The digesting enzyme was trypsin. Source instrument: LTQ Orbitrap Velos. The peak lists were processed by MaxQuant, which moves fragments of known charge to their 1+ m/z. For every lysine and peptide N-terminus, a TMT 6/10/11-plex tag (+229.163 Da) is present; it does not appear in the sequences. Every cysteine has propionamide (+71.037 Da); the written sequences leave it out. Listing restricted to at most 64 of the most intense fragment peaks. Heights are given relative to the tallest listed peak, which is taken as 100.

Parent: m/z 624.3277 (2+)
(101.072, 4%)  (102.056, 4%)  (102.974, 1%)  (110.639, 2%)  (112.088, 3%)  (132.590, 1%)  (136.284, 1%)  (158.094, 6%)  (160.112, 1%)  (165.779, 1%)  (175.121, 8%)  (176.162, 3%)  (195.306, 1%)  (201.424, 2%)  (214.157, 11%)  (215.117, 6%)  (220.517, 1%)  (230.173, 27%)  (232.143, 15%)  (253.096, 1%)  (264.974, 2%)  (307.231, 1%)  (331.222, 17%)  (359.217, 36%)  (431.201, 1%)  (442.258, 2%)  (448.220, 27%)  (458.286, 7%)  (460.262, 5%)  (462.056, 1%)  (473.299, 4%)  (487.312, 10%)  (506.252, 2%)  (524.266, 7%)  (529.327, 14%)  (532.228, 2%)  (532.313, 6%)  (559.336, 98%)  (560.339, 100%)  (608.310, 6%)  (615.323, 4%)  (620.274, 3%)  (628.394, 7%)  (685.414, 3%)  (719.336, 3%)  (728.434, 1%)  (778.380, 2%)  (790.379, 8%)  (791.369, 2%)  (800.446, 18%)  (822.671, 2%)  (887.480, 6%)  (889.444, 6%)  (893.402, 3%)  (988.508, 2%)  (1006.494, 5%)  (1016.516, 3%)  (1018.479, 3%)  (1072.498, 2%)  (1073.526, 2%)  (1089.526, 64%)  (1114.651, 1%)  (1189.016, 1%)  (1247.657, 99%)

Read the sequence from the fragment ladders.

Precursor record: m/z 624.3277 | charge 2+ | neutral mass 1246.641 Da.

Series: y; read from: C-terminus; start: water plus a proton (19.018):
y1 175.121: +156.103 = R
y2 232.143: +57.022 = G
y4 448.220: +216.077 = a gap that fits D + T, or E + S (order open)
y6 620.274: +172.054 = a gap that fits D + G (order open)
y7 719.336: +99.062 = V
y8 790.379: +71.043 = A
y9 889.444: +99.065 = V
Spacing between the final y ion and MH+: 358.20 = E with the terminal +229.16

Series: b; read from: N-terminus; start: a proton (1.007):
b1 359.217: +358.210 = E with the terminal +229.16
b2 458.286: +99.069 = V
b3 529.327: +71.041 = A
b4 628.394: +99.067 = V
b5 685.414: +57.020 = G
b6 800.446: +115.032 = D
b7 887.480: +87.034 = S
b8 1016.516: +129.036 = E
b9 1073.526: +57.010 = G
MH+ less water exceeds the last b ion by 156.11, corresponding to R

Spectrum assigned to EVAVGDSEGR (calc. 1246.636 Da).

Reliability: 99%
Assigned peaks:
| m/z | ion |
|---|---|
| 175.121 | y1 |
| 232.143 | y2 |
| 448.220 | y4 |
| 620.274 | y6 |
| 719.336 | y7 |
| 790.379 | y8 |
| 889.444 | y9 |
| 359.217 | b1 |
| 458.286 | b2 |
| 529.327 | b3 |
| 628.394 | b4 |
| 685.414 | b5 |
| 800.446 | b6 |
| 887.480 | b7 |
| 1016.516 | b8 |
| 1073.526 | b9 |
| 158.094 | y1-NH3 |
| 215.117 | y2-NH3 |
| 431.201 | y4-NH3 |
| 331.222 | a1 |
| 615.323 | precursor-H2O++ |
| 1247.657 | precursor |
| 102.056 | E immonium |
| 112.088 | R-NH3 immonium |
| 230.173 | cleaved tag |